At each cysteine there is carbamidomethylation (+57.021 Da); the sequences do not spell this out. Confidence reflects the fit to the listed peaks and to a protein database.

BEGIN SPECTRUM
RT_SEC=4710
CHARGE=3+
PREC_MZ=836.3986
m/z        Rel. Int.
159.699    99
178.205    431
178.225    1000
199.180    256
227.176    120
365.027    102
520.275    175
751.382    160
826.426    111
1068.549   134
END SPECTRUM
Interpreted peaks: 199.180 [a2], 227.176 [b2], 751.382 [y6], 1068.549 [y9]
Ranking:
#1 LLAEMDSQFDSTTGFLGK[GG]TM[Oxidation]GK (confidence 55%)
Observed mass: 2506.174 Da

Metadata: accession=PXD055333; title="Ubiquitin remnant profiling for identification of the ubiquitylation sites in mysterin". The sample was sourced from Homo sapiens. Sample details: strain: HEK293T; material: cells; genotype: mysterin RING finger and RZ finger mutant (H4014N/H4509A) overexpression; extract: K-ε-GG ubiquitin remnant peptide enrichment. Proteins were subjected to digestion with trypsin. The spectra come from Orbitrap Fusion Lumos, and fragmentation was by HCD.